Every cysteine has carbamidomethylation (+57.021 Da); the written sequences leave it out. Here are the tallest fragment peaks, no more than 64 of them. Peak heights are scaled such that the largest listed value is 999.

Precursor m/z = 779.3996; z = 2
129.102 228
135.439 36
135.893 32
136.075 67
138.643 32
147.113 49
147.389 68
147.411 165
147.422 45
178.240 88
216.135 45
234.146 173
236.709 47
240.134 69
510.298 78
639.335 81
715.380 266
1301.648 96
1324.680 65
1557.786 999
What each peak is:
mz,ion
147.113,y1 +K
234.146,y2 +S
510.298,y4 +LY
639.335,y5 +E
1301.648,y11
129.102,y1-H2O
216.135,y2-H2O
240.134,b2-NH3
1557.786,precursor
136.075,Y immonium
First choice: KQSYNNAIELYSK
Assignment confidence: fairly confident
Mods: none
Chemical formula: C69H108N18O23
Monoisotopic mass: 1556.7835 Da
Error: +0.8 ppm
Share of listed intensity explained: 69%
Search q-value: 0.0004
Protein match: protein-serine/threonine phosphatase (LOC113504717, A0A7E5WQA3)
Taxon: Trichoplusia ni
Order not fixed by the main ion series: K1-Q2, S3-I8, L10-Y11

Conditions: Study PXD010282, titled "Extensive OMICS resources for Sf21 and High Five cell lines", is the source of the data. The study covers Spodoptera frugiperda and Trichoplusia ni. Sample details: strain: High Five; material: cells; extract: tryptic peptides, high pH reversed-phase prefractionated; method: MaxQuant Andromeda peak list, HCD FTMS. The proteins were cleaved with trypsin. Charge deconvolution was applied to those fragments whose charge was readable.